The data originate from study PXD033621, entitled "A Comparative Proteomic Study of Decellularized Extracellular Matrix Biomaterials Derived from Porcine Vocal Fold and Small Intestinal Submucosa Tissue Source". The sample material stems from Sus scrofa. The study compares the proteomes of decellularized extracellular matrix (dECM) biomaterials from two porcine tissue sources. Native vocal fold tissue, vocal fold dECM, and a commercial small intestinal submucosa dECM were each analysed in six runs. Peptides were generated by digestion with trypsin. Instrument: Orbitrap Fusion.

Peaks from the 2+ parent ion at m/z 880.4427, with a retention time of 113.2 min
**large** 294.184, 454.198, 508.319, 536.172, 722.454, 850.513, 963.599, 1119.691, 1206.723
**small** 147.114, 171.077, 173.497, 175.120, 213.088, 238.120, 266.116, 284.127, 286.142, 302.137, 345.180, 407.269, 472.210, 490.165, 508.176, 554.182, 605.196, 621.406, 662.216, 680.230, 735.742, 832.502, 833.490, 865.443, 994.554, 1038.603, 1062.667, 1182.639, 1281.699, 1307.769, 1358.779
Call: ETAC(triox)TSGVLQTLTLFK [90%]
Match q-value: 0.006
Precursor neutral mass: 1758.871 Da
Ion assignments:
147.114 → y1
213.088 → b2-H2O
284.127 → b3-H2O
294.184 → y2
302.137 → b3
345.180 → internal-TSGV
407.269 → y3
508.319 → y4
536.172 → b5-H2O
554.182 → b5
621.406 → y5
680.230 → b7-H2O
722.454 → y6
832.502 → y7-H2O
833.490 → y7-NH3
850.513 → y7
963.599 → y8
1062.667 → y9
1119.691 → y10
1206.723 → y11
1307.769 → y12